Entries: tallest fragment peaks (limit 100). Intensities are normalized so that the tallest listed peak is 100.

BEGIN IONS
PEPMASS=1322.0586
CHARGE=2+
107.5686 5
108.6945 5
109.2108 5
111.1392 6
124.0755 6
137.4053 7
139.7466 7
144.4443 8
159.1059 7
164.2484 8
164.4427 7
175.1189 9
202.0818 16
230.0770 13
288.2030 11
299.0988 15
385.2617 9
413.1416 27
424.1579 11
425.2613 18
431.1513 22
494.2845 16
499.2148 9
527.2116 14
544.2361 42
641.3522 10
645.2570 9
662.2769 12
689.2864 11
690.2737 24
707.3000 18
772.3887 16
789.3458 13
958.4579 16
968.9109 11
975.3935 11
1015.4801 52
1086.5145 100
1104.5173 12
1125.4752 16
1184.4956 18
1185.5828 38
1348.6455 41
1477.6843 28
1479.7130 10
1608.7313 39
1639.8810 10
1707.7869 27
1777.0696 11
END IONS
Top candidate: DNSNLYMVMEYVAGGEMFS(ph)HLR
Probability: 99%
Formula: C111H168N29O38PS3; Theoretical neutral mass: 2642.1005 Da; Matched intensity: 77%; Backbone bonds with an ion: 8 of 21; Observed mass: 2642.103 Da; Stretches of unproven order: D1-N2, S3-N4, M7-V12, A13-S19
Marked peaks: 1086.5145 -> y10-H3PO4, 1015.4801 -> y9-H3PO4, 544.2361 -> b5, 1348.6455 -> y12-H3PO4, 1608.7313 -> y14-H3PO4, 1185.5828 -> y11-H3PO4, 1477.6843 -> y13-H3PO4, 413.1416 -> b4-H2O, 1707.7869 -> y15-H3PO4, 690.2737 -> b6-NH3, 431.1513 -> b4, 425.2613 -> y3, 1184.4956 -> y10, 707.3000 -> b6, 494.2845 -> y4-H3PO4, 202.0818 -> a2, 958.4579 -> y8-H3PO4, 772.3887 -> y6-H3PO4, 299.0988 -> b3-H2O, 527.2116 -> b5-NH3, 230.0770 -> b2, 689.2864 -> b6-H2O, 288.2030 -> y2, 424.1579 -> internal MEY, 968.9109 -> y16(2+), 641.3522 -> y5-H3PO4, 175.1189 -> y1

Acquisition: Species in the dataset: Escherichia coli and Homo sapiens. Experimental condition: material: purified recombinant PKA catalytic subunit; genotype: wild type PKAc; method: nano-LC C18, Orbitrap Fusion, HCD DDA.